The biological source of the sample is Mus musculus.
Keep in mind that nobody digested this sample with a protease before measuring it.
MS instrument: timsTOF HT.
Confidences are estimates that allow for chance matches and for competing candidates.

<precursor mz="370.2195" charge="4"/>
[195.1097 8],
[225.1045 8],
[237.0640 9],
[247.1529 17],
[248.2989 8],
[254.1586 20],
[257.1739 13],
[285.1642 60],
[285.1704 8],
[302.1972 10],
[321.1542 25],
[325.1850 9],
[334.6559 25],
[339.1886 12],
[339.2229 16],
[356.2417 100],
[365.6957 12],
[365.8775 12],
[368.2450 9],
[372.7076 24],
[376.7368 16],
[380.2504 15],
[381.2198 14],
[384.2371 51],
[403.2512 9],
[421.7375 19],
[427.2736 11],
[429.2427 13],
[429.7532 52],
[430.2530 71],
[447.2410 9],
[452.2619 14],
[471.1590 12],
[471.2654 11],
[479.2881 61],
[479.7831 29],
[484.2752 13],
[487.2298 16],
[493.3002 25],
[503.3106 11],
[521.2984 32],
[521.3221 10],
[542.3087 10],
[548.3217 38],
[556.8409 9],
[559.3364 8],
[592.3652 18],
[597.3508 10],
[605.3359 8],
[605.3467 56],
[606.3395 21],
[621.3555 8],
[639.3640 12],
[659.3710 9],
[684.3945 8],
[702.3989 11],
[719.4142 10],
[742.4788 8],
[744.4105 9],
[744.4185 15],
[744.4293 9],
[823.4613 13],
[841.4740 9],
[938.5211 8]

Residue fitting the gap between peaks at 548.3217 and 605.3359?
Gap 57.0142: glycine (G), residue mass 57.0215.

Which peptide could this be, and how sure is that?
- RQVHVPRGPLYR - secure

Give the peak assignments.
a3 356.2417
y8++ 479.2881
b2 285.1642
y7++ 429.7532
b3 384.2371
y4 548.3217
b4 521.2984
a4 493.3002
y2-NH3 321.1542
y6-NH3++ 372.7076
y6-NH3 744.4185
a2 257.1739
int. PRGPL 521.3221
y10++ 597.3508
y7-NH3 841.4740
y5 605.3359

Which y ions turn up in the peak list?
y4, y5, y7, y8 and y10.

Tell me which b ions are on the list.
b2, b3 and b4.

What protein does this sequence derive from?
Immunoglobulin superfamily member 8 (Igsf8, Q8R366), residues 26 to 37.